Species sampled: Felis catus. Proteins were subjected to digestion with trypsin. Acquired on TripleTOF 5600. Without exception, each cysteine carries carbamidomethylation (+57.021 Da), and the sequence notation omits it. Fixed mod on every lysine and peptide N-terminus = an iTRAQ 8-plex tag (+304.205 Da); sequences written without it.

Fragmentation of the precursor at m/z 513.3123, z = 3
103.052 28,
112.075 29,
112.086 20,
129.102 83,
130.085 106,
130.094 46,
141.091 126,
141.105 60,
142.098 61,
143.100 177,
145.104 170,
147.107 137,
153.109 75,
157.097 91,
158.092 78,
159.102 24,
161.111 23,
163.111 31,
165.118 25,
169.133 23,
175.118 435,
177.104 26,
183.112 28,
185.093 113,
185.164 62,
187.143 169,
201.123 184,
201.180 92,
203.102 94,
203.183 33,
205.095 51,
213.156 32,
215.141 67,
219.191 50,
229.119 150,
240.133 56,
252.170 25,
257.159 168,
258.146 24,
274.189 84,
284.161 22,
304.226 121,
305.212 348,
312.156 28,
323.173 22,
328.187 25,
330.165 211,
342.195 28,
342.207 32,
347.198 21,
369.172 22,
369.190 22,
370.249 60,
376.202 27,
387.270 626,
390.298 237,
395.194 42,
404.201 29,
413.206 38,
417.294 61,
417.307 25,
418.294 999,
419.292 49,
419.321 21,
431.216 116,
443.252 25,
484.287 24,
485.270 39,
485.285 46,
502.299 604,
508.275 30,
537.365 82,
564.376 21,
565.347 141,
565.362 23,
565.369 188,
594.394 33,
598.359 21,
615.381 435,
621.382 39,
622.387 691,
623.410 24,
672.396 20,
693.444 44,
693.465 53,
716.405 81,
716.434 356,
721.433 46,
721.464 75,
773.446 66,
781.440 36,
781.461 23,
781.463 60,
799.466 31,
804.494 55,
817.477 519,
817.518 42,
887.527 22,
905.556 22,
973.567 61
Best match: IFGVTTLDIVR, probability 99%
Modifications: only the fixed ones
Chemical formula: C64[13C]7H120N17[15N]O19
Calculated mass: 1536.9182 Da
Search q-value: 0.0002
Protein: Malate dehydrogenase, mitochondrial (MDH2, K0J107)
Position in protein: 166-176
Neutral mass: 1536.915 Da
Stretches of unproven order: none
Peak annotations: 112.09 R-NH3 immonium; 129.10 int. GV-CO; 157.10 int. GV; 158.09 y(1)-NH3; 175.12 y(1); 183.11 int. VT-H2O; 185.09 int. TT-H2O; 187.14 int. TL-CO; 201.12 int. VT; 203.10 int. TT; 205.10 int. FG; 215.14 int. TL; 229.12 int. LD; 240.13 int. GVT-H2O; 257.16 y(2)-NH3; 258.15 int. GVT; 274.19 y(2); 305.21 tag ion; 312.16 int. TLD-H2O; 328.19 int. DIV; 330.17 int. TLD; 370.25 y(3)-NH3; 387.27 y(3); 390.30 a(1); 418.29 b(1); 431.22 int. TTLD; 443.25 int. TLDI; 484.29 y(4)-H2O; 485.27 y(4)-NH3; 502.30 y(4); 537.37 a(2); 565.36 b(2); 594.39 a(3); 598.36 y(5)-NH3; 615.38 y(5); 622.39 b(3); 693.47 a(4); 716.43 y(6); 721.46 b(4); 799.47 y(7)-H2O; 804.49 b(5)-H2O; 817.48 y(7); 905.56 b(6)-H2O; 973.57 y(9)